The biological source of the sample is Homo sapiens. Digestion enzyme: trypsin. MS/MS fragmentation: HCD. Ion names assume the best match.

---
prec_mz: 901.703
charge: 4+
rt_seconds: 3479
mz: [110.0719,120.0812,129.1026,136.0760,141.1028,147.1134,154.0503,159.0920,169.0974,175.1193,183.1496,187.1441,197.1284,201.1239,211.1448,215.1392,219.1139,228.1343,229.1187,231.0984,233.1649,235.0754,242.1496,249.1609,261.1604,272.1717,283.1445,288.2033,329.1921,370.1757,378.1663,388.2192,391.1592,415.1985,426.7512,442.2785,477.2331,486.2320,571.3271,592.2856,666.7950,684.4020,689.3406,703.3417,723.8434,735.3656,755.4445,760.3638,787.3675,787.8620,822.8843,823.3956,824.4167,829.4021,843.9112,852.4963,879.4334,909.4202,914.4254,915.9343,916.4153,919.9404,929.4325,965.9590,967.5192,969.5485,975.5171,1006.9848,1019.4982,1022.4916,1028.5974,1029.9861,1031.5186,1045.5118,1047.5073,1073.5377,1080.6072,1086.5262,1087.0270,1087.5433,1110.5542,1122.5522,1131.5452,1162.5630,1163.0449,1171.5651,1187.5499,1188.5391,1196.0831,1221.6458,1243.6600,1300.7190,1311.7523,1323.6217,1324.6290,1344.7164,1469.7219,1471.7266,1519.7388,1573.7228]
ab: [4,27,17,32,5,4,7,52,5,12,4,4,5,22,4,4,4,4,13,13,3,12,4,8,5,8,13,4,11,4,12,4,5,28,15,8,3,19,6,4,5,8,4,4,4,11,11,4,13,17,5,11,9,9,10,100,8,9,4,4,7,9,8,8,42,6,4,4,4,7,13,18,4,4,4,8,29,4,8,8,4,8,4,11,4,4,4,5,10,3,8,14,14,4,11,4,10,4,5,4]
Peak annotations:
175.12  y1 +R
272.17  y2 +P
329.19  y3 +G
442.28  y4 +L
571.33  y5 +E
684.40  y6 +L
755.44  y7 +A
852.50  y8 +P
426.75  y8++
967.52  y9 +D
1080.61  y10 +L
1243.66  y11 +Y
1344.72  y12 +T
229.12  b2 +DL
415.20  b3 +W
486.23  b4 +A
909.42  b17++
965.96  b18++ +L
1029.99  b19++ +Q
1086.53  b20++ +L
787.37  b22+++ +ST
879.43  b24+++ +YL
1171.57  b22-H2O++
201.12  a2
141.10  internal-AP-CO
169.10  internal-AP
187.14  internal-IT-CO
197.13  internal-IT-H2O
215.14  internal-IT
242.15  internal-LQ
110.07  imm. H
136.08  imm. Y
159.09  imm. W
1087.03  b20++ 13C
Best match: DLWAPAADTHEGHITSDLQLSTYLDPALELGPR at M+1
Reliability: 0.90
Modified residues: none
Molecular formula: C160H244N42O53
Matched intensity: 53%
Protein: V-type proton ATPase subunit S1 (ATP6AP1, Q15904)
Species: Homo sapiens
Precursor neutral mass: 3602.783 Da (M+1 peak)
Residues the ladder does not order: D1-L2, P5-D17